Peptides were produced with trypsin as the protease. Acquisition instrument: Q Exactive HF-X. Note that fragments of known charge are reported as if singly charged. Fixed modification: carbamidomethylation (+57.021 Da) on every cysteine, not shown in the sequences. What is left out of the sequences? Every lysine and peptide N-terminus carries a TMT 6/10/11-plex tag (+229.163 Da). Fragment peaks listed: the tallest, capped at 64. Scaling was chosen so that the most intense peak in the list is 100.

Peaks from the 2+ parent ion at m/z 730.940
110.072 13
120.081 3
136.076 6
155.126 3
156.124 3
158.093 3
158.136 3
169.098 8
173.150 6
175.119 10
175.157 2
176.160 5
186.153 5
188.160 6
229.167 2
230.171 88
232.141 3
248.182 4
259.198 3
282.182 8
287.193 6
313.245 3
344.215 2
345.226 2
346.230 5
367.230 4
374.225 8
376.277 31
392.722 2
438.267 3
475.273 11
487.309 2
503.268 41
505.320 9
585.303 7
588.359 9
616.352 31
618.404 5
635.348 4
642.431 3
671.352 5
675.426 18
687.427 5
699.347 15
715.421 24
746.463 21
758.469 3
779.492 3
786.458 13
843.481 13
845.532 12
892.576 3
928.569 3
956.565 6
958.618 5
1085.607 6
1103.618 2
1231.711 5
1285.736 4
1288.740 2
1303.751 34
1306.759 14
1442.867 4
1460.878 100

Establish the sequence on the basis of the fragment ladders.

The 2+ precursor ion, m/z 730.940, has neutral mass 1459.865 Da.

y ladder as read from the C-terminus, with water plus a proton (19.018) as the base:
y1 376.277: +357.259 = K(+229.16)
y2 505.320: +129.043 = E
y3 618.404: +113.084 = L/I
y4 675.426: +57.022 = G
y5 746.463: +71.037 = A
y6 845.532: +99.069 = V
y7 958.618: +113.086 = L/I
Last y ion to whole peptide (MH+): 502.25 = a gap (could be S + W, after taking off the terminal +229.16, in either order)

b ions in order from the N-terminus, measured from a proton (1.007):
b1 287.193: +286.186 = G with the terminal +229.16
b2 374.225: +87.032 = S
b3 503.268: +129.043 = E
b4 616.352: +113.084 = L/I
b5 715.421: +99.069 = V
b6 786.458: +71.037 = A
b7 843.481: +57.023 = G
b8 956.565: +113.084 = L/I
b9 1085.607: +129.042 = E
From: last b ion; to: whole peptide (MH+ - H2O); difference: 357.26 = K(+229.16)

The spectrum is assigned to GSEIVAGLEK, calculated mass 1459.865 Da. Note that the steps do not separate L from I.

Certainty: secure, 99%
Assignments: 230.171 intact tag | 259.198 a1 | 287.193 b1 | 346.230 a2 | 374.225 b2 | 376.277 y1 | 475.273 a3 | 487.309 y2-H2O | 503.268 b3 | 505.320 y2 | 588.359 a4 | 616.352 b4 | 618.404 y3 | 675.426 y4 | 687.427 a5 | 715.421 b5 | 746.463 y5 | 758.469 a6 | 786.458 b6 | 843.481 b7 | 845.532 y6 | 928.569 a8 | 956.565 b8 | 958.618 y7 | 1085.607 b9 | 1460.878 precursor